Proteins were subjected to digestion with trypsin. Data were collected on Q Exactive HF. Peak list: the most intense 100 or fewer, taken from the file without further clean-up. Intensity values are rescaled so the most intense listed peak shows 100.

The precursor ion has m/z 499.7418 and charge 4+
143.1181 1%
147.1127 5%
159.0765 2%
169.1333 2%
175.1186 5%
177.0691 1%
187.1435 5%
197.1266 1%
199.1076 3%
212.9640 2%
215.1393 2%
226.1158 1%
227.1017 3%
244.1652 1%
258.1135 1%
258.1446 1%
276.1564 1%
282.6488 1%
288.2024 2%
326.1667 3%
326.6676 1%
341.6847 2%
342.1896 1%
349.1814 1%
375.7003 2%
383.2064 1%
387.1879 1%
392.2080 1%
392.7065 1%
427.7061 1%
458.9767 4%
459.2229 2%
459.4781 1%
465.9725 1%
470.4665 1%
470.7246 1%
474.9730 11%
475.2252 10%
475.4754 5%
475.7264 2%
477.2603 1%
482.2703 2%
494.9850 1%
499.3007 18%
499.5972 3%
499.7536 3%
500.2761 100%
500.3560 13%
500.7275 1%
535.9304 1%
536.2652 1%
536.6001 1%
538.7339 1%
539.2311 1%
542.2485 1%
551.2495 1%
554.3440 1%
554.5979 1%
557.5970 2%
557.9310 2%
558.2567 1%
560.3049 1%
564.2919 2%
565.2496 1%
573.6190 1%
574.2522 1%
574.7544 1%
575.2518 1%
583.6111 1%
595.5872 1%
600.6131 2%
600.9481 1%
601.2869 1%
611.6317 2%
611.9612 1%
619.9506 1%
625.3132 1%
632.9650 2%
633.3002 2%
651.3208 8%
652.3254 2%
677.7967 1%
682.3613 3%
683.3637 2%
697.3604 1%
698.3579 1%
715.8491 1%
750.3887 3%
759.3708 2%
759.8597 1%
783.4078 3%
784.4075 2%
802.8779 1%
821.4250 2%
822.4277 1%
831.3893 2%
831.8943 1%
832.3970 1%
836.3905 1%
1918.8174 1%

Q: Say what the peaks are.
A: y1 +R (175.12), y3 +C[Propionamide]K (477.26), y4 +S (564.29), y4^2+ (282.65), y5 +S (651.32), y6 +V (750.39), y6^2+ (375.70), y7 +A (821.43), y12^2+ (677.80), y15^3+ +STK (557.60), y16^3+ +E (600.61), y17^3+ +P (632.97), y17^4+ (474.97), b2 +VP (197.13), b3 +E (326.17), y5-H2O (633.30), b6-NH3 (625.31), a2 (169.13), int(AVS) (258.14), y17^4+ 13C (475.23), y17^4+ 13C2 (475.48), y17^4+ 13C3 (475.73), y15^3+ 13C (557.93), y16^3+ 13C (600.95), y16^3+ 13C2 (601.29), y5 13C (652.33), y7 13C (822.43)

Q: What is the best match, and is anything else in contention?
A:
#1 VPESTKAEM[Oxidation]DAAVSSC[Propionamide]KR (0.99)